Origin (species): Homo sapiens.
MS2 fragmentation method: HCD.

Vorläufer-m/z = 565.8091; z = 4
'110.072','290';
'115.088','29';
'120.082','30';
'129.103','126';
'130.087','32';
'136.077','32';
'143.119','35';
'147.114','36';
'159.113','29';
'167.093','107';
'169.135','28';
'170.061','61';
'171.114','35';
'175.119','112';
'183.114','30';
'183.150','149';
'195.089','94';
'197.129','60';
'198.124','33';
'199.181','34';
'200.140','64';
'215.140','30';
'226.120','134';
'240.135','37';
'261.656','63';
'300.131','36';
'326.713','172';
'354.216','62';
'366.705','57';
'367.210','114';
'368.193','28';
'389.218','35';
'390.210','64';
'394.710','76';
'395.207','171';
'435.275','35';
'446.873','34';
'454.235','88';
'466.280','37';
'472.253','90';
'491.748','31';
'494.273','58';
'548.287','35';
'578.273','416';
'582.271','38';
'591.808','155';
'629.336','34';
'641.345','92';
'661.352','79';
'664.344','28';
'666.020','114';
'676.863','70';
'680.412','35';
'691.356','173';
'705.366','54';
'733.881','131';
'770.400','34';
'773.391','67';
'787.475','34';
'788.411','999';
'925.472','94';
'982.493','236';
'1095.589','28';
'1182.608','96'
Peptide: PQKVNINGGAVSLGHPIGMSGAR
Confidence: almost certain, 99%
Modifications: none | Chemical formula: C96H162N32O29S | Monoisotopic mass: 2259.1906 Da | Cleavages seen: 16 of 22 | Protein's organism: Homo sapiens | Precursor neutral mass: 2259.207 Da
Peak assignments: y8 (788.411); y6 (578.273); Imm-H (110.072); y10 (982.493); y7 (691.356); internal-SLGH (395.207); y12^2+ (591.808); b2 (226.120); y16^2+ (733.881); y1 (175.119); internal-GH-CO (167.093); y12 (1182.608); y9 (925.472); internal-GH (195.089); y13^2+ (641.345); y9-H2O^2+ (454.235); y8^2+ (394.710); y14^2+ (676.863); y4 (390.210); b3 (354.216); y15^2+ (705.366); internal-NGGA (300.131); b6 (680.412); internal-AV-CO (143.119); y11^2+ (548.287); internal-AV (171.114); b7-NH3^2+ (389.218); b4-H2O (435.275); y8-H2O (770.400); a2 (198.124); y10^2+ (491.748); y11 (1095.589)